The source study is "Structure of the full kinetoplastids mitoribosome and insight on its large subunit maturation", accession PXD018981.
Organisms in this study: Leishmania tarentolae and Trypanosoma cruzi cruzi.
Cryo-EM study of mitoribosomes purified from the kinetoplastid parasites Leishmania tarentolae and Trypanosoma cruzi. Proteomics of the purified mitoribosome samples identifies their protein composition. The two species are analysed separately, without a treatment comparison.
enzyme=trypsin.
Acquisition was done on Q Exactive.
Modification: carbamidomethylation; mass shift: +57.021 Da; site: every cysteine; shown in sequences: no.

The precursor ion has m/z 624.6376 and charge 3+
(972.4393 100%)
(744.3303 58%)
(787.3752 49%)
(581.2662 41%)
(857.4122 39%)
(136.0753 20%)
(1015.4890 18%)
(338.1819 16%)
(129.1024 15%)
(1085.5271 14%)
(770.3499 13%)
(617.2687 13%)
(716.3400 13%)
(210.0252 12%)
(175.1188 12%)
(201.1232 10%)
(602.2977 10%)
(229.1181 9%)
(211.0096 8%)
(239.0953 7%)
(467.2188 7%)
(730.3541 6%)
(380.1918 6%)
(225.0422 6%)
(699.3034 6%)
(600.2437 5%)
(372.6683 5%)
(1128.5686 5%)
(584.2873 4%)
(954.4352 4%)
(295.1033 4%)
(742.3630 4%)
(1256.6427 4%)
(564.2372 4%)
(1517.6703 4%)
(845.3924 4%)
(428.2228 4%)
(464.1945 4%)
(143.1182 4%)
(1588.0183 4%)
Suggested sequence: GLKGMDNAIDLYNEYR
Estimated confidence: high
Other candidates: nothing close
PTMs: none
Intensity explained: 78%
Order not shown by the fragments: G1-D6, N13-E14
Fragment annotation: Imm-Y (136.0753); a2 (143.1182); y1 (175.1188); int(ID-CO) (201.1232); int(ID) (229.1181); y2 (338.1819); y5 2+ (372.6683); y4-NH3 (564.2372); y4 (581.2662); b6-H2O (584.2873); b6 (602.2977); b7 (716.3400); y5 (744.3303); b8-NH3 (770.3499); b8 (787.3752); y6 (857.4122); y7-H2O (954.4352); y7 (972.4393); b10 (1015.4890); y8 (1085.5271); b11 (1128.5686)